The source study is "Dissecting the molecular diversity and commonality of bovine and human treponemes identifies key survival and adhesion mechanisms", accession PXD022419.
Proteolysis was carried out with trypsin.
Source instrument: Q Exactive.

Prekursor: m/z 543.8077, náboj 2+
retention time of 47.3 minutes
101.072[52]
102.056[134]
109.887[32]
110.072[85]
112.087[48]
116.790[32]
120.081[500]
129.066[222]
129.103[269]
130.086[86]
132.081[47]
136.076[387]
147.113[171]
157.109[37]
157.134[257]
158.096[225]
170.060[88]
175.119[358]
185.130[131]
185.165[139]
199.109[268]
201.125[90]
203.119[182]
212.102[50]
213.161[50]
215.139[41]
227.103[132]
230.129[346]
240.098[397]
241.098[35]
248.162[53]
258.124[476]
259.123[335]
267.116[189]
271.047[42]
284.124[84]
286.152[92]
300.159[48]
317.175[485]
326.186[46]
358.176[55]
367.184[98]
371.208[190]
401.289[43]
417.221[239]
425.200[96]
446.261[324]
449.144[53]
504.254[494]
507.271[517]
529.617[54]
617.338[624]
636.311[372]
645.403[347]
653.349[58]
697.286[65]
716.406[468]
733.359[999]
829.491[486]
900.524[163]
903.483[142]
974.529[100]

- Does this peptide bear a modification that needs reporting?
  Negative.

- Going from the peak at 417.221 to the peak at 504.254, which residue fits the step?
  Gap 87.033: serine (S), residue mass 87.032.

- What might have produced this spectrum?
  WALVLSGGGAR, probability 99%

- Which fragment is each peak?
    175.119 y1
  417.221 y5
  504.254 y6
  617.338 y7
  716.406 y8
  829.491 y9
  900.524 y10
  258.124 b2
  371.208 b3
  157.109 y1-H2O
  286.152 y3-NH3
  230.129 a2
  112.087 Imm-R-NH3

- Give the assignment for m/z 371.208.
  Peak at m/z 371.208, assigned b3: the first 3 residues (WAL), charge 1+.

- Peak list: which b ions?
  b2 and b3.